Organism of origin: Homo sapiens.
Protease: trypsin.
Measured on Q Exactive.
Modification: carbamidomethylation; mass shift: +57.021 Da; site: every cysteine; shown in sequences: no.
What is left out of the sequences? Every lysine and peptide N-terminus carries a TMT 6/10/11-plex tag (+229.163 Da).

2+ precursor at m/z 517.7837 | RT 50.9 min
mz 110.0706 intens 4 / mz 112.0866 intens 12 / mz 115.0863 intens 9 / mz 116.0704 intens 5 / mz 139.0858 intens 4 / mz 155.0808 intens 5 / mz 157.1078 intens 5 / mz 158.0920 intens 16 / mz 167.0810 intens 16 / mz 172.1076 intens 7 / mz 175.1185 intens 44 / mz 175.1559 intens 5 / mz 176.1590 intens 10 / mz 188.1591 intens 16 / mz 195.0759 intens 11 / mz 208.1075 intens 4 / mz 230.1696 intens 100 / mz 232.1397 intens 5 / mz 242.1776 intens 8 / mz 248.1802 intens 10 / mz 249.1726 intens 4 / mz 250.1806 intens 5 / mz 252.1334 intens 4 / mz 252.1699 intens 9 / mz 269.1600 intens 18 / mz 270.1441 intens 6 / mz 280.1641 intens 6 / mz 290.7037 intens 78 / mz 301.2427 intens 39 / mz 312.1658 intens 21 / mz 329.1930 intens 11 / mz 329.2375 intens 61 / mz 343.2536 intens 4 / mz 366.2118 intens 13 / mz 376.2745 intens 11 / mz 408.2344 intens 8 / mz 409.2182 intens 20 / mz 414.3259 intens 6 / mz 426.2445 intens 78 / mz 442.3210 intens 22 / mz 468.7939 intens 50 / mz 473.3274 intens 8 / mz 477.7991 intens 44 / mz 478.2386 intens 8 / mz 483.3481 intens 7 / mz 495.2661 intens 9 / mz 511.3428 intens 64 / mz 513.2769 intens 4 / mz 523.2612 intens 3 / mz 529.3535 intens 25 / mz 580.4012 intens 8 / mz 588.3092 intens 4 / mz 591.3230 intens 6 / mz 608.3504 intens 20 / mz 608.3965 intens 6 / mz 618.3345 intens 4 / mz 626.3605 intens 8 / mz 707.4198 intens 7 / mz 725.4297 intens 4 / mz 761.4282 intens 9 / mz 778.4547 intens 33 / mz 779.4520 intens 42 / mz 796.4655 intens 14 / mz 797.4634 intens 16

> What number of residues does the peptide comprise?
It has 7 residues.

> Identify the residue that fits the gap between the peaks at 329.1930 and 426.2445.
The distance between the peaks is 97.0515, which fits the residue mass of proline (P), 97.0528.

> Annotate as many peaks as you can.
175.1185 -> y1 +R, 232.1397 -> y2 +G, 329.1930 -> y3 +P, 426.2445 -> y4 +P, 329.2375 -> b1 +V, 442.3210 -> b2 +L, 157.1078 -> y1-H2O, 158.0920 -> y1-NH3, 312.1658 -> y3-NH3, 408.2344 -> y4-H2O, 409.2182 -> y4-NH3, 495.2661 -> y5-H3PO4, 608.3504 -> y6-H3PO4, 511.3428 -> b3-H3PO4, 608.3965 -> b4-H3PO4, 301.2427 -> a1, 414.3259 -> a2, 468.7939 -> prec-H3PO4(2+), 155.0808 -> int PG, 252.1334 -> int PPG, 112.0866 -> immonium R-NH3, 230.1696 -> cleaved tag

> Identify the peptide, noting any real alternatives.
VLS[Phospho]PPGR [secure, 99%]

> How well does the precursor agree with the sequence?
theoretical_mz=517.7835; error=+0.4 ppm.

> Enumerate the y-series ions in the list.
y1, y2, y3 and y4.

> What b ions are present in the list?
b1 and b2.

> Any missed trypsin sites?
It has none.